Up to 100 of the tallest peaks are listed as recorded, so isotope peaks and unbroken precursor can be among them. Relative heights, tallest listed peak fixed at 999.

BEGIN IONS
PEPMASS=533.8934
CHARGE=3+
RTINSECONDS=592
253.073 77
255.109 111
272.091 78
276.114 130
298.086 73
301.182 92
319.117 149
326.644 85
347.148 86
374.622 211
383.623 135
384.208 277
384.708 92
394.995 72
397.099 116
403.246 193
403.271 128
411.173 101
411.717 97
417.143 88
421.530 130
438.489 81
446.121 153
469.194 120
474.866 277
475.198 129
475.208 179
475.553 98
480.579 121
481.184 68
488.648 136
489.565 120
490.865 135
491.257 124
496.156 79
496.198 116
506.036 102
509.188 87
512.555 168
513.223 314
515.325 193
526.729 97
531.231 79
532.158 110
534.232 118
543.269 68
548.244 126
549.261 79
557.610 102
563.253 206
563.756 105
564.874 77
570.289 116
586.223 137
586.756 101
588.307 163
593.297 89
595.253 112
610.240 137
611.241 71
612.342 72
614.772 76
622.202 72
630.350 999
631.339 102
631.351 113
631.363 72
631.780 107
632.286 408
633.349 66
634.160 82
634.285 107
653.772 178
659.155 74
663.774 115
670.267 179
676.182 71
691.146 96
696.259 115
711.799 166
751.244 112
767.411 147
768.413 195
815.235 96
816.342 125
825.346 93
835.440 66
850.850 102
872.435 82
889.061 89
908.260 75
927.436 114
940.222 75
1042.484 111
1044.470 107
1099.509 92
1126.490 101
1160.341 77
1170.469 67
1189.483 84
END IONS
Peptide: LC[Carbamidomethyl]HM[Oxidation]DC[Carbamidomethyl]HDLLNR
How sure: confident
Modifications: carbamidomethylation on C2, oxidation on M4 and carbamidomethylation on C6
Precursor error: -10.5 ppm
Bonds covered: 7 of 11
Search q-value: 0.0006
Specificity: one end was not made by the enzyme
Order not fixed by the main ion series: M4-D5, L9-R12
Matched peaks:
- 515.325: y4
- 630.350: y5
- 767.411: y6
- 384.208: y6^2
- 927.436: y7
- 595.253: y9^2
- 663.774: y10^2
- 496.198: y11^3
- 411.173: b3
- 612.342: y5-H2O
- 513.223: y8-NH3^2
- 563.253: y9-CH4SO^2
- 631.780: y10-CH4SO^2
- 384.708: y6^2 iso1
- 563.756: y9-CH4SO^2 iso1
- 631.351: y5 iso1

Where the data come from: Sample conditions: organism: Macaca fascicularis; material: sperm. Protease for the digest: trypsin. Instrument = timsTOF Pro.